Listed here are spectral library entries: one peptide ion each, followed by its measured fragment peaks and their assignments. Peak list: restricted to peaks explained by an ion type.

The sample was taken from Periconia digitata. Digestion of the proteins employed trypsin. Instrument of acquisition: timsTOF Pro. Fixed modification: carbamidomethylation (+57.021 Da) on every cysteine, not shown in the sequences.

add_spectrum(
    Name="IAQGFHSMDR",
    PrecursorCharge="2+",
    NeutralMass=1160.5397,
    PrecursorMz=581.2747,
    peak_list={
    1161.536: (100, "p+"),
    977.421: (33, "y8+"),
    849.362: (25, "y7+"),
    1048.462: (19, "y9+"),
    645.274: (17, "y5+"),
    960.392: (10, "y8-NH3+"),
    792.338: (9, "y6+"),
    508.218: (8, "y4+"),
    425.183: (4, "y7++"),
    987.423: (4, "b9+"),
    342.153: (2, "internal GFH"),
    741.356: (1, "b7+")
}
)
ID confidence: 99%